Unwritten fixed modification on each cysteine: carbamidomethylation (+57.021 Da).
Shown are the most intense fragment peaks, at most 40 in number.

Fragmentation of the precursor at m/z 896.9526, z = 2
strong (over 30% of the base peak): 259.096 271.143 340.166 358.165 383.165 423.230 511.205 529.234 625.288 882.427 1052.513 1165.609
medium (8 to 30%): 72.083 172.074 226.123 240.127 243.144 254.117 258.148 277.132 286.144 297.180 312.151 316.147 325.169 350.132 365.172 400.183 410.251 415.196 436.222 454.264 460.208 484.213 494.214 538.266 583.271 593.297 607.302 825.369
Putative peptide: NGVEEVLGLGSLSDFEK
Certainty: almost certain, 99%
PTMs: none
Elemental formula: C78H125N19O29
Calculated mass: 1791.8891 Da
Matched intensity: 69%
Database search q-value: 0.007
Source protein: Malate dehydrogenase (VNO77_37547, A0AAN9K8C0)
Precursor neutral mass: 1791.891 Da
Residues the ladder does not order: N1-G2, G8-L9, S11-L12, F15-K17
Matched peaks:
m/z 423.230: y3 +FEK
m/z 538.266: y4 +D
m/z 625.288: y5 +S
m/z 825.369: y7 +SL
m/z 882.427: y8 +G
m/z 1052.513: y10 +GL
m/z 1165.609: y11 +L
m/z 172.074: b2 +NG
m/z 271.143: b3 +V
m/z 400.183: b4 +E
m/z 529.234: b5 +E
m/z 258.148: y2-H2O
m/z 254.117: b3-NH3
m/z 383.165: b4-NH3
m/z 511.205: b5-H2O
m/z 243.144: a3
m/z 259.096: int. EE
m/z 286.144: int. GVE
m/z 350.132: int. SDF
m/z 358.165: int. VEE
m/z 72.083: imm V

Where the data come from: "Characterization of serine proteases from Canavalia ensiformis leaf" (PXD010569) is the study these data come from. Organism(s): Canavalia ensiformis. The sample: run type: fraction series; material: leaf; extract: water extract, benzamidine-sepharose affinity eluate (serine protease enriched); fraction: gel band 8. Peptides were generated by digestion with trypsin. Spectrometer: Q-Tof micro.